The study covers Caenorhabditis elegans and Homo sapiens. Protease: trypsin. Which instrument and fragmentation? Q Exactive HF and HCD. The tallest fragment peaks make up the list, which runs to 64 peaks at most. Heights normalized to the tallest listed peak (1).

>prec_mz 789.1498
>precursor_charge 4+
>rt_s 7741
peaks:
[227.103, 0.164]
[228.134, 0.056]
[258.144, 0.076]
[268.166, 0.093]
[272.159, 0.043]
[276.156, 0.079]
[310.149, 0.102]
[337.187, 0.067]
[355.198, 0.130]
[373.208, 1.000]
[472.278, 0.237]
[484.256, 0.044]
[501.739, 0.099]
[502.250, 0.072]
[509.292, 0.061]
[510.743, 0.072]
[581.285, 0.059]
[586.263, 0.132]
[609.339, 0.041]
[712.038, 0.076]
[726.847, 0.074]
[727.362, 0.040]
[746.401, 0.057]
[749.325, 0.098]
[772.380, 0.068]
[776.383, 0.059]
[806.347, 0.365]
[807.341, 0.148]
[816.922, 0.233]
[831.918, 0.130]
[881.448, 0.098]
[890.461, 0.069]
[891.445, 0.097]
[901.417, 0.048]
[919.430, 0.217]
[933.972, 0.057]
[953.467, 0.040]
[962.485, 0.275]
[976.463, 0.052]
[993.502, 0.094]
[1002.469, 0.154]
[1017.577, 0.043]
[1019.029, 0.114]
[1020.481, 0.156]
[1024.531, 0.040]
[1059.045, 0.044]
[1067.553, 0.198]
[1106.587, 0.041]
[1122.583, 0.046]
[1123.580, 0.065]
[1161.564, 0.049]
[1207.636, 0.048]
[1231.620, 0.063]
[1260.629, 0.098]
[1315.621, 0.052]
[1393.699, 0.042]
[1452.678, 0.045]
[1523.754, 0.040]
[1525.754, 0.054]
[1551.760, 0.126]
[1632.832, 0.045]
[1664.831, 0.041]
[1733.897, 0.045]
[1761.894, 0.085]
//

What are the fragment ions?
276.156 -> y2; 373.208 -> y3; 472.278 -> y4; 609.339 -> y5; 1632.832 -> y14; 816.922 -> y14++; 890.461 -> y15++; 933.972 -> y16++; 962.485 -> y17++; 1019.029 -> y18++; 1067.553 -> y19++; 712.038 -> y19+++; 310.149 -> b3; 586.263 -> b5; 749.325 -> b6; 806.347 -> b7; 919.430 -> b8; 1020.481 -> b9; 510.743 -> b9++; 258.144 -> y2-H2O; 355.198 -> y3-H2O; 1761.894 -> y15-H2O; 881.448 -> y15-H2O++; 1059.045 -> y19-NH3++; 901.417 -> b8-H2O; 1002.469 -> b9-H2O; 501.739 -> b9-H2O++; 227.103 -> int(PE); 268.166 -> int(PLG); 272.159 -> int(GIT)

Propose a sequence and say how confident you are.
AHTFEYGITPLGSFPEDNDRVVVHVPEK
How sure: confident, 99%

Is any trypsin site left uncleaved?
Missed cleavage count: 1; located after R20.

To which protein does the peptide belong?
DM13 domain-containing protein (XG314, G5EBU2, Caenorhabditis elegans), residues 87 to 114.

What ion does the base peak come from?
Assignment for m/z 373.208: y3, i.e. the last 3 residues (PEK), charge 1+.